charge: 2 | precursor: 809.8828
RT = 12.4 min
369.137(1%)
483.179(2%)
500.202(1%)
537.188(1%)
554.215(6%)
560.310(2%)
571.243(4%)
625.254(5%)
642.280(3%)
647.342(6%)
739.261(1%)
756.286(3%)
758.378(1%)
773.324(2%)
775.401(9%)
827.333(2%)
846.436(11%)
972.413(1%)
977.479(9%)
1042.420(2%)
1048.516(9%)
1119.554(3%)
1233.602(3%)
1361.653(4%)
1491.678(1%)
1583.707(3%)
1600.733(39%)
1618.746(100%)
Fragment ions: 560.310 [y6] | 647.342 [y7 +S] | 775.401 [y8 +Q] | 846.436 [y9 +A] | 977.479 [y10 +M] | 1048.516 [y11 +A] | 1119.554 [y12 +A] | 1233.602 [y13 +N] | 1361.653 [y14 +Q] | 500.202 [b4] | 571.243 [b5 +A] | 642.280 [b6 +A] | 773.324 [b7 +M] | 972.413 [b9 +AQ] | 758.378 [y8-NH3] | 369.137 [b3-NH3] | 483.179 [b4-NH3] | 554.215 [b5-NH3] | 625.254 [b6-NH3] | 756.286 [b7-NH3] | 827.333 [b8-NH3] | 1042.420 [b10-NH3] | 1618.746 [p]
Top hit: QEQNAAMAQSGSAIGR
Reliability: confident
Molecular formula: C63H107N23O25S
Theoretical neutral mass: 1617.7529 Da
Error: -1.2 ppm
Share of listed intensity explained: 81%
From protein: Mitochondrial import inner membrane translocase subunit (PDIGIT_LOCUS14052, A0A9W4XWH5)
Protein's organism: Periconia digitata
Order not shown by the fragments: Q1-E2, G11-R16

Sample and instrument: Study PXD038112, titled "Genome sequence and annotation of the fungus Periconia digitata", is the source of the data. Sample organism: Periconia digitata. The sample: strain: Y3 (CNCM I-4278); material: mycelium. The proteins had been digested by trypsin. MS instrument: timsTOF Pro.